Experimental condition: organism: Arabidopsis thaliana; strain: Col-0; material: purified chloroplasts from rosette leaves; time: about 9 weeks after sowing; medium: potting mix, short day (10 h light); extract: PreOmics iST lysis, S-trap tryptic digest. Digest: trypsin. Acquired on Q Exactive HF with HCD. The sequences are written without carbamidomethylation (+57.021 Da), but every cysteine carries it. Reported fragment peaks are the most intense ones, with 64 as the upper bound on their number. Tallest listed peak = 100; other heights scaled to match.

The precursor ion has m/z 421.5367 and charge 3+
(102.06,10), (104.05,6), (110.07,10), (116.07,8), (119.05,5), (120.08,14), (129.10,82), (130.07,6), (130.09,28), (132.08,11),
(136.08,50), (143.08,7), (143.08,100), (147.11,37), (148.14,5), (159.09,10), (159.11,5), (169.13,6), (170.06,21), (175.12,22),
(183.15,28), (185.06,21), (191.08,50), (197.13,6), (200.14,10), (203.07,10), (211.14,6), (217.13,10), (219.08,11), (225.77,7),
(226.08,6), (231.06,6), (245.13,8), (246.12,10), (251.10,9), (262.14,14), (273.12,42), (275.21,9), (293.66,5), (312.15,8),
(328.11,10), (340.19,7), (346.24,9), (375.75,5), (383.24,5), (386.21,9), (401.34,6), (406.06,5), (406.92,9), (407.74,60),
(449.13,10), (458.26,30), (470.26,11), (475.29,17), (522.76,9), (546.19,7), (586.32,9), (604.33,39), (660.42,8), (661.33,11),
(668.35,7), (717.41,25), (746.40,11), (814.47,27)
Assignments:
y(1) +K: 147.11
y(2) +K: 275.21
y(3) +A: 346.24
y(4) +E: 475.29
y(5) +E: 604.33
y(6) +L: 717.41
y(7) +P: 814.47
y(7)^2+: 407.74
y(9)^2+ +DD: 522.76
b(2) +SM: 219.08
b(4) +DD: 449.13
b(5) +P: 546.19
y(1)-H2O: 129.10
y(1)-NH3: 130.09
y(4)-NH3: 458.26
y(5)-H2O: 586.32
y(5)-H2O^2+: 293.66
a(2): 191.08
internal DDP: 328.11
internal PLE: 340.19
immonium E: 102.06
immonium M: 104.05
Rank 1: SMDDPLEEAKK
Match confidence: secure, 99%
PTMs: none; Molecular formula: C52H87N13O21S; Theoretical neutral mass: 1261.5860 Da; Precursor error: +1.8 ppm; Bond coverage: 8 of 10; Precursor neutral mass: 1261.588 Da